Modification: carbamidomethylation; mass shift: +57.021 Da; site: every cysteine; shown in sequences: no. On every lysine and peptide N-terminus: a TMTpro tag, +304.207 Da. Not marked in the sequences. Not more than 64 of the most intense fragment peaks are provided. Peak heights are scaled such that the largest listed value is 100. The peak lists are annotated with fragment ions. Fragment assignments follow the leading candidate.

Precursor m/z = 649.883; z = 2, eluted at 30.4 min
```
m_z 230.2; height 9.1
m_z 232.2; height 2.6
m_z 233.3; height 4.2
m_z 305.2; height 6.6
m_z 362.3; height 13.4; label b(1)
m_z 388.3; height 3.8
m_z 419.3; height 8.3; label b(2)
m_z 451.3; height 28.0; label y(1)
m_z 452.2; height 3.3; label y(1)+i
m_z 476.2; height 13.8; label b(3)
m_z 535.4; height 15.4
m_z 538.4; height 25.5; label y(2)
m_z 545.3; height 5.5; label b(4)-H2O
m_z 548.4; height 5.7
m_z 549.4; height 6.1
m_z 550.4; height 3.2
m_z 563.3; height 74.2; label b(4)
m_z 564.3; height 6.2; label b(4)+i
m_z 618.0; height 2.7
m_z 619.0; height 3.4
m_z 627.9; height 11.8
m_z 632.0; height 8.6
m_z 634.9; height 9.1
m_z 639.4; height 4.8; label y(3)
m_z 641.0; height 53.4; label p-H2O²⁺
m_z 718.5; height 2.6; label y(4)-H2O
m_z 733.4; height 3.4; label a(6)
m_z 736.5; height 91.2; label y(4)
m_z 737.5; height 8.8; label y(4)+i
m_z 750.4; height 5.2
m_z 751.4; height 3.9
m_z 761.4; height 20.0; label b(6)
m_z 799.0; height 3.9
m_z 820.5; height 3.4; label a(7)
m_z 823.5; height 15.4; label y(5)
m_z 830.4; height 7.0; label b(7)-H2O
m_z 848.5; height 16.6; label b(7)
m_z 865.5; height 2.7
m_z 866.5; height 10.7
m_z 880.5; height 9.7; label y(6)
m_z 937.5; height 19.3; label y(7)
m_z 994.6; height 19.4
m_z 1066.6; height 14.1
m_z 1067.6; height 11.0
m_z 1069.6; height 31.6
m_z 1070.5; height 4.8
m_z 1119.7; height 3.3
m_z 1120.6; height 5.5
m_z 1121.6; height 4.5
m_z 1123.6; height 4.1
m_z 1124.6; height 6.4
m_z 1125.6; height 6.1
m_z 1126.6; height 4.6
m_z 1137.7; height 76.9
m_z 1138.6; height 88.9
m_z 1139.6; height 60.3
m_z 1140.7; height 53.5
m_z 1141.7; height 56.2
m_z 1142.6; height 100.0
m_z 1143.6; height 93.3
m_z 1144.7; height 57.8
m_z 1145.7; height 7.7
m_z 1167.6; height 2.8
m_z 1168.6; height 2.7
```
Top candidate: GGGSPTSK (99%)
PTMs: only the fixed ones; Molecular formula: C43[13C]14H97N11[15N]4O18; Calculated monoisotopic mass: 1297.7487 Da; Intensity explained: 34%; Cleavages seen: 7 of 7; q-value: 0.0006; Source protein: Serine/threonine-protein kinase BRSK1 (Brsk1, B2DD29); Order not fixed by the main ion series: none

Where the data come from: Sample origin: Rattus norvegicus. Sample conditions: strain: Sprague Dawley; material: supraoptic nucleus (neuronal cell bodies); group: treatments mixed within TMT plex: control and 48 h water deprivation; fraction: 13. Digestion protease: trypsin. Acquired on Orbitrap Fusion Lumos with CID. MS2 resolution: low (0.5 m/z tolerance).